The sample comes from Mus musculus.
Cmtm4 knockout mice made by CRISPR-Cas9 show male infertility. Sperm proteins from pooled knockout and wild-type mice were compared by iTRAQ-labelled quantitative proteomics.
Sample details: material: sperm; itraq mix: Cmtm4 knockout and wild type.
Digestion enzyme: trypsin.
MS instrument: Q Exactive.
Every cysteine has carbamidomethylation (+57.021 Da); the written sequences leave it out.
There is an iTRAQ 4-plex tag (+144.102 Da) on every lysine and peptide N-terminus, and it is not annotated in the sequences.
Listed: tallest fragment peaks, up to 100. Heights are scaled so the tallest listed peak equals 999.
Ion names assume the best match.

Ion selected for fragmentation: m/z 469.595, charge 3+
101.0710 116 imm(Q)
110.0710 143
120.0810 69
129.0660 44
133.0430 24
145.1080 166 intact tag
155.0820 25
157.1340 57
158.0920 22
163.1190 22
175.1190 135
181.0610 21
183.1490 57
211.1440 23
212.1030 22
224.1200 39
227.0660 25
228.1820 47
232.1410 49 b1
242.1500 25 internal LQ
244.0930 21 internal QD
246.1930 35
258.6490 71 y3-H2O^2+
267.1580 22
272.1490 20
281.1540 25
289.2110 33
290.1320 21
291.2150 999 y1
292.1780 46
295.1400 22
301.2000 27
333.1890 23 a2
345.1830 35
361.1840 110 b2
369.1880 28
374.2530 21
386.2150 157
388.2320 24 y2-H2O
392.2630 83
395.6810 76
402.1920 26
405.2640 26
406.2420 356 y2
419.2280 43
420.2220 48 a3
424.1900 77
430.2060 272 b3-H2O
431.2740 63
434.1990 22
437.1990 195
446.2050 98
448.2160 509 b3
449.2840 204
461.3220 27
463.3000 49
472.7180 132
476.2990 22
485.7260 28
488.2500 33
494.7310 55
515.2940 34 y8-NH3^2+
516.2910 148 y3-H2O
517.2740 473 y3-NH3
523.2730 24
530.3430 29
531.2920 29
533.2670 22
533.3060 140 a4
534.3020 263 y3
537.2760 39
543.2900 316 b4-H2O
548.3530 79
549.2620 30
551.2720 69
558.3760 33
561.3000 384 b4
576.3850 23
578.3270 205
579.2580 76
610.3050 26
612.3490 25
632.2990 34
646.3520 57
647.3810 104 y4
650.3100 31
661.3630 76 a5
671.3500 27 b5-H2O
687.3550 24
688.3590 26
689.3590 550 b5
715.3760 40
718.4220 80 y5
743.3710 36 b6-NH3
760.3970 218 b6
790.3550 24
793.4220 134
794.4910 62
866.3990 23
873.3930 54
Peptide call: SESLQALQDK
Assignment confidence: 0.99
Also possible: none found
PTMs: only the fixed ones; Calculated mass: 1405.7656 Da; Explained intensity: 60%; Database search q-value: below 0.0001; Observed mass: 1405.763 Da